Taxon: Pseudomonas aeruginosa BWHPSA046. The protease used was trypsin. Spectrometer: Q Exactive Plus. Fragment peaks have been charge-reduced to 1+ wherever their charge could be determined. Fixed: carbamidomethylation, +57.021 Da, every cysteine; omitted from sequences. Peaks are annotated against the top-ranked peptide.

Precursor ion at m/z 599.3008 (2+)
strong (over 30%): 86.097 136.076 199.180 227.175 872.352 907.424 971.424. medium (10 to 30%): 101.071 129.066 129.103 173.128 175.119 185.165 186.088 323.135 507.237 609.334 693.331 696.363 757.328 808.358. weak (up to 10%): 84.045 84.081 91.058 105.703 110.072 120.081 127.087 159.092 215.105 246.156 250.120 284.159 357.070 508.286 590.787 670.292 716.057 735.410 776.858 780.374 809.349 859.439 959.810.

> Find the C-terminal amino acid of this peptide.
R = arginine.

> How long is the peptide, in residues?
Its length is 11 residues.

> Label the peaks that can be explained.
y1 +R 175.119, y2 +A 246.156, y5 +GGM[+15.9949] 507.237, y6 +Y 670.292, y7 +S 757.328, y8 +D 872.352, y9 +V 971.424, b2 +II 227.175, y7-CH4SO 693.331, y8-CH4SO 808.358, y9-CH4SO 907.424, a2 199.180, precursor-NH3++ 590.787, imm. L/I 86.097, imm. Y 136.076

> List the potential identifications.
IIVDSYGGM[+15.9949]AR [0.99]